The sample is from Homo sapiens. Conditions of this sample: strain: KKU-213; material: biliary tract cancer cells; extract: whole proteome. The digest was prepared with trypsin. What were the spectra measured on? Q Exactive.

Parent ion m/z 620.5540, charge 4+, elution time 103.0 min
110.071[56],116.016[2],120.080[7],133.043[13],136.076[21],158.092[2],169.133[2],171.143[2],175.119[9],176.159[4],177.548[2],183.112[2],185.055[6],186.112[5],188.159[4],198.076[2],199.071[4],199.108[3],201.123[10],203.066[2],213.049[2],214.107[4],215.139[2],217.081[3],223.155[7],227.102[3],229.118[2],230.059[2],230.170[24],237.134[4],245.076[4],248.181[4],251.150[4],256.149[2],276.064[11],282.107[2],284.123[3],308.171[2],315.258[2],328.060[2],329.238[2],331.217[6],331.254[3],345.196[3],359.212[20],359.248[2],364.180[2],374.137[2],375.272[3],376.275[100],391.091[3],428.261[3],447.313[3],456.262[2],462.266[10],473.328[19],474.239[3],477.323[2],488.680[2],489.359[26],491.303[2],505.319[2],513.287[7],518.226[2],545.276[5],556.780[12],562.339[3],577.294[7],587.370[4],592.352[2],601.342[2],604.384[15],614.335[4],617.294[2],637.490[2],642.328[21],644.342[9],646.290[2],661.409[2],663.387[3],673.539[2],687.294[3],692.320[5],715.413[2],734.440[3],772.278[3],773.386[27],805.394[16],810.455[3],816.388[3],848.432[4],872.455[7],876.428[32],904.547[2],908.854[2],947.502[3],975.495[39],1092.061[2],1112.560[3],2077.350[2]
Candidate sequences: {"(+229.16)-EPGEYAVHIMC(+57.02)DDEDIK(+229.16)": 0.99}
Modifications: a TMT 6/10/11-plex tag on the N-terminus, carbamidomethylation on C11 and a TMT 6/10/11-plex tag on K17
Elemental formula: C101[13C]8H169N23[15N]2O36S2
Theoretical neutral mass: 2478.1813 Da
Precursor mass error: +2.3 ppm
Share of listed intensity explained: 67%
Bond coverage: 11 of 16
Precursor neutral mass: 2478.187 Da
Stretches of unproven order: I9-E14
Fragment ions:
immonium H: 110.07
immonium C(cam): 133.04
immonium Y: 136.08
internal DI-CO: 201.12
internal DE-CO: 217.08
internal HI-CO: 223.16
internal DI: 229.12
whole tag: 230.17
internal VH: 237.13
internal DE: 245.08
internal HI: 251.15
internal C(+57.02)D: 276.06
internal PGE: 284.12
internal AVH: 308.17
a1: 331.22
b1: 359.21
y1-NH3: 359.25
y1: 376.28
internal C(+57.02)DD: 391.09
b2: 456.26
y2: 489.36
b3: 513.29
internal PGEYA: 518.23
b8++: 556.78
y3: 604.38
a4: 614.34
internal PGEYAV: 617.29
b4: 642.33
y4-H2O: 715.41
b5: 805.39
a6: 848.43
b6: 876.43
a7: 947.50
b7: 975.50
b8: 1112.56